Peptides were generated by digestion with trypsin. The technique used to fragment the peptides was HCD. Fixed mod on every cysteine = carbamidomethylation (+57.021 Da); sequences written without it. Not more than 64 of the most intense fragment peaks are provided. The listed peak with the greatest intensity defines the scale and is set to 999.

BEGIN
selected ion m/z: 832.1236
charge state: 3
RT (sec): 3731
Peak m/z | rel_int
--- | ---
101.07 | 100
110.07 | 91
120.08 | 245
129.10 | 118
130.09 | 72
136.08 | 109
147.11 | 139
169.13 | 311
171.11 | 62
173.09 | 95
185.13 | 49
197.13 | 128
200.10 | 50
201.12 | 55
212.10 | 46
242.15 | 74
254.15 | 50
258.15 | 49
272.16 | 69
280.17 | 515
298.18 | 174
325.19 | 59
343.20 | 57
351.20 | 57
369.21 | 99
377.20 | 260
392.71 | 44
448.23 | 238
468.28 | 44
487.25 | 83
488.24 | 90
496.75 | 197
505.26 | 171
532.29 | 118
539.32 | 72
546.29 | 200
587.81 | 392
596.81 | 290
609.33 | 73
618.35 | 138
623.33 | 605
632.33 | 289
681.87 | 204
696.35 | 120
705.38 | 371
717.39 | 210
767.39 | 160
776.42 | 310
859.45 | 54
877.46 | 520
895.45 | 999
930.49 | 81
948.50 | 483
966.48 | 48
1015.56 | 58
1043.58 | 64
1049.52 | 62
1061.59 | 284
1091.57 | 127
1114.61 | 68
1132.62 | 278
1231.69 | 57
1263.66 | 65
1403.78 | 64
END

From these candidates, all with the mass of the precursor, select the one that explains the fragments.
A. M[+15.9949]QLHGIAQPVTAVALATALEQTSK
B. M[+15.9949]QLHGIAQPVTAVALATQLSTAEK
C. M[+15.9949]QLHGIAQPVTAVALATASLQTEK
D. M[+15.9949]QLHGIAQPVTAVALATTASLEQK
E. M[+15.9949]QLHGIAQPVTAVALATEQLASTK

M[+15.9949]QLHGIAQPVTAVALATASLQTEK, labeled C. Matches (b and y ions) = 21 for A, 20 for B, 24 for C, 20 for D and 20 for E.

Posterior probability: 99%
Annotation:
101.07 Imm-Q
110.07 Imm-H
129.10 y1-H2O
130.09 y1-NH3
147.11 y1
169.13 internal PV-CO
171.11 internal GI
173.09 internal TA
185.13 internal IA
197.13 internal PV
200.10 internal AQ
201.12 internal VT
212.10 b2-CH4SO
242.15 internal QL
254.15 internal VTA-H2O
258.15 y2-H2O
272.16 internal VTA
280.17 internal PVT-H2O
298.18 internal PVT
325.19 b3-CH4SO
343.20 internal LQT
369.21 internal PVTA
377.20 y3
448.23 b8²⁺
468.28 internal PVTAV
487.25 y4-H2O
488.24 y4-NH3
496.75 b9²⁺
505.26 y4
539.32 internal PVTAVA
546.29 b10²⁺
587.81 b11-H2O²⁺
596.81 b11²⁺
618.35 y5
623.33 b12-H2O²⁺
632.33 b12²⁺
681.87 b13²⁺
696.35 b6
705.38 y6
717.39 b14²⁺
767.39 b7
776.42 y7
859.45 y8-H2O
877.46 y8
895.45 b8
930.49 y9-H2O
948.50 y9
1043.58 y10-H2O
1061.59 y10
1091.57 b10
1114.61 y11-H2O
1132.62 y11
1231.69 y12
1263.66 b12
1403.78 y14